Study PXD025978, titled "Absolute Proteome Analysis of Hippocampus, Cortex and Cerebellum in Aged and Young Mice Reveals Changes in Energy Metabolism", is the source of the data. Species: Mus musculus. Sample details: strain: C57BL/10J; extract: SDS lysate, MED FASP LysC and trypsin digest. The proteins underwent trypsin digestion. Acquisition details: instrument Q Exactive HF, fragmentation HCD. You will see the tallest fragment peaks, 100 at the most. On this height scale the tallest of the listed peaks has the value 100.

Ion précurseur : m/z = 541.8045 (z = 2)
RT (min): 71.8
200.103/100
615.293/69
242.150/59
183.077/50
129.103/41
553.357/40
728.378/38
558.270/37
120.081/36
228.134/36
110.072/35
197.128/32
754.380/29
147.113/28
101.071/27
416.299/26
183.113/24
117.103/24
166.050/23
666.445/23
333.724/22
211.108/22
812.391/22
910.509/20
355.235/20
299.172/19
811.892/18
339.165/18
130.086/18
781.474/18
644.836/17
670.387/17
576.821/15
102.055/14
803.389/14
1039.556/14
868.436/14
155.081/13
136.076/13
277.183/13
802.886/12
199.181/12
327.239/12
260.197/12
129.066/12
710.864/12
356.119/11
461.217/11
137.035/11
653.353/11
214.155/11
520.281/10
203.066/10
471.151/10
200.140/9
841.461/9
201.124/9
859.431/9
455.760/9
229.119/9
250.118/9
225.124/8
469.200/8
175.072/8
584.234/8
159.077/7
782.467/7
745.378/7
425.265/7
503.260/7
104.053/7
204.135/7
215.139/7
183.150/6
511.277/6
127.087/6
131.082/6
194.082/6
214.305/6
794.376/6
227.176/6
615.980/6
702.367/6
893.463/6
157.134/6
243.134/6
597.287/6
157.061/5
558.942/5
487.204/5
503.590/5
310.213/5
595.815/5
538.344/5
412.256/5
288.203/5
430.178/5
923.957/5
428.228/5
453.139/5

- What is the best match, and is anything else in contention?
  GALLLGPPGCGK
Match probability: 0.99

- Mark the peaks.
  a2 = 101.071 | b2 = 129.066 | y1-H2O = 129.103 | y1-NH3 = 130.086 | y1 = 147.113 | y2 = 204.135 | a3 = 214.155 | b3 = 242.150 | a4 = 327.239 | b4 = 355.235 | y5 = 461.217 | y6 = 558.270 | y7 = 615.293 | y8 = 728.378 | y9 = 841.461

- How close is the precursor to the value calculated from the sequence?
  By calculation the m/z is 541.8050, which means an error of -0.9 ppm.

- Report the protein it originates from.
  Mitochondrial inner membrane m-AAA protease component paraplegin (Spg7, Q3ULF4), residues 344 to 355.